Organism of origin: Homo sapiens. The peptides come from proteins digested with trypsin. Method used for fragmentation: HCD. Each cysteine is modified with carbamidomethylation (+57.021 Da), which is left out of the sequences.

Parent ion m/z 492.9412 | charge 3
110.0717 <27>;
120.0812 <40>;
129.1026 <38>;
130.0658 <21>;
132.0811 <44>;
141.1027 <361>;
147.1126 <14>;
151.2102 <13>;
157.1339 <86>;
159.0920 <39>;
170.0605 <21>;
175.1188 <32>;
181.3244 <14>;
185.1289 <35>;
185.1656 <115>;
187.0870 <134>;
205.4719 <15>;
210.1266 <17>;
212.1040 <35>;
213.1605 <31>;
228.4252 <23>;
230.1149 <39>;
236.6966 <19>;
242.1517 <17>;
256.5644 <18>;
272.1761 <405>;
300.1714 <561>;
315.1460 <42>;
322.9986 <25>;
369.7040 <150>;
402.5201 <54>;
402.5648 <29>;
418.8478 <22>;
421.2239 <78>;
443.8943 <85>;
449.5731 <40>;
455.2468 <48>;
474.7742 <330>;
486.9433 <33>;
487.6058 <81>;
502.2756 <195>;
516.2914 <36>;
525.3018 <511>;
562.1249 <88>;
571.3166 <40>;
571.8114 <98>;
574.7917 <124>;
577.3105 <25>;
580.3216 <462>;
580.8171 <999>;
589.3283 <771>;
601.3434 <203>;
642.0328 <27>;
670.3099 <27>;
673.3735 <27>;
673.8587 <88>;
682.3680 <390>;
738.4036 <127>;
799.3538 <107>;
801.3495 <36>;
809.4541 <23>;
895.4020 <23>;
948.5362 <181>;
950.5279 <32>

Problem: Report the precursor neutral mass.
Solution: The neutral mass is 1475.802 Da, from (m/z − 1.00728) × 3.

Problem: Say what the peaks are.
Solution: 175.1188: y1 +R, 502.2756: y5, 601.3434: y6 +V, 738.4036: y7 +H, 369.7040: y7++, 948.5362: y9 +PL, 474.7742: y9++, 525.3018: y10++ +T, 589.3283: y11++ +Q, 682.3680: y12++ +W, 455.2468: y12+++, 300.1714: b2 +LW, 516.2914: y10-H2O++, 580.3216: y11-H2O++, 580.8171: y11-NH3++, 673.8587: y12-NH3++, 272.1761: a2, 486.9433: parent-H2O+++, 212.1040: internal-QT-H2O, 230.1149: internal-QT, 242.1517: internal-VAA, 315.1460: internal-WQ, 110.0717: immonium H, 159.0920: immonium W

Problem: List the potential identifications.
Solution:
#1 LWQTPLHVAAANR [almost certain, 99%]